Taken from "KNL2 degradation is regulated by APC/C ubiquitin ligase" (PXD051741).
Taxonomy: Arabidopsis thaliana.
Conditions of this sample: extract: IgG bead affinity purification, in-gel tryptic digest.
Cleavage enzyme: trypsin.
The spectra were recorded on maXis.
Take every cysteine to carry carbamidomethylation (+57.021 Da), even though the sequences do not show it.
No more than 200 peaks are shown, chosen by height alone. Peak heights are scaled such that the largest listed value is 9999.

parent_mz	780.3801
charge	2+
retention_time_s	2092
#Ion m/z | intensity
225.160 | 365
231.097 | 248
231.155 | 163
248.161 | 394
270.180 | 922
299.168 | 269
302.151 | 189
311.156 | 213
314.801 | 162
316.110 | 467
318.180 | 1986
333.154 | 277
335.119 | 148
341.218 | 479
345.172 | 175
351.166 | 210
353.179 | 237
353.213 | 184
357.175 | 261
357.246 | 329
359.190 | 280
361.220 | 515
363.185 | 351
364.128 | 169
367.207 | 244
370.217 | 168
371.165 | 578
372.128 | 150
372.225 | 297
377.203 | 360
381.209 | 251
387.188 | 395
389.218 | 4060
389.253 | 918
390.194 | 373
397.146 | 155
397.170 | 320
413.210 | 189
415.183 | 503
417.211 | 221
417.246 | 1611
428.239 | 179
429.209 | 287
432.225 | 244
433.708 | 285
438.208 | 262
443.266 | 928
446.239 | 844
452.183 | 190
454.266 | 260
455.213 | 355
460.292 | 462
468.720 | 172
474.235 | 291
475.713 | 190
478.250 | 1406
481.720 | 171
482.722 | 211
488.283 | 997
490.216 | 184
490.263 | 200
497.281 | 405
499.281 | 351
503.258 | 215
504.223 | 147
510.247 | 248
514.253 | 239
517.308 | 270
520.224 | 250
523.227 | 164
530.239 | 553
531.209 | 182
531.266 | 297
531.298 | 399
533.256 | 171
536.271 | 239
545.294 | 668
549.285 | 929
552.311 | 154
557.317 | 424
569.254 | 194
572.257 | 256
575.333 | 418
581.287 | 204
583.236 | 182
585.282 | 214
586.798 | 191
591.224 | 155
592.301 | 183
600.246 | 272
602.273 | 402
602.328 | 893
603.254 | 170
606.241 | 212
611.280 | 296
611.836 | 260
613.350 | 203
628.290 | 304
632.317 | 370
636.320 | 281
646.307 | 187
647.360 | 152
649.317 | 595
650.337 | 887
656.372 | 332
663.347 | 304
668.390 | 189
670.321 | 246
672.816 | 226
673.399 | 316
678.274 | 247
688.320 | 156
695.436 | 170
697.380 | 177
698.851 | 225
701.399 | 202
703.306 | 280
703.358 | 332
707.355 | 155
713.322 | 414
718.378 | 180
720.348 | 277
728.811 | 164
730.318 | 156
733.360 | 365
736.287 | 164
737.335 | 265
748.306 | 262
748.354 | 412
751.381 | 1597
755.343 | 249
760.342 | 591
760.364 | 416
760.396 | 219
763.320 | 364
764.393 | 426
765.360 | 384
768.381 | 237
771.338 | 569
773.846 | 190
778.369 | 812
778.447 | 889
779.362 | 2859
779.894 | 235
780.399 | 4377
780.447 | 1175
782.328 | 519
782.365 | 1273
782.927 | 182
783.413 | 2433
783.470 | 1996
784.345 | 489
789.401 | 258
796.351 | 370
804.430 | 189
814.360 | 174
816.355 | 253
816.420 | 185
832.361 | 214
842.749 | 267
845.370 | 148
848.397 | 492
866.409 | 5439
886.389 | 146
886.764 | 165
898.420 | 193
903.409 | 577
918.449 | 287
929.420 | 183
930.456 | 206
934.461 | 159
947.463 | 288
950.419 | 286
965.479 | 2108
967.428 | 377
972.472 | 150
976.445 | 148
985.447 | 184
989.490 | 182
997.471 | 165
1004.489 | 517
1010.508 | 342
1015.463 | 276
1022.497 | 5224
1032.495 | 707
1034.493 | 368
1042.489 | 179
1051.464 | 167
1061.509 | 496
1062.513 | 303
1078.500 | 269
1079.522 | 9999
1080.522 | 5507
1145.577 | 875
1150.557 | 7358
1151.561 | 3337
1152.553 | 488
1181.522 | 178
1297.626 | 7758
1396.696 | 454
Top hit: (ac)-ESGVINEQNLAESK
Estimated probability: 20%
Close rivals: (ac)-ESGVINEQNIAESK (20%)
Precursor neutral mass: 1558.746 Da
Peak assignments, taking the likeliest candidate: a2 = 231.097; b3 = 316.110; y3-18 = 345.172; y3 = 363.185; a4 = 387.188; b4-18 = 397.170; b4 = 415.183; b5-18 = 510.247; b7 = 771.338; y7 = 789.401; y8 = 918.449; y9-17 = 1015.463; y9 = 1032.495; y10 = 1145.577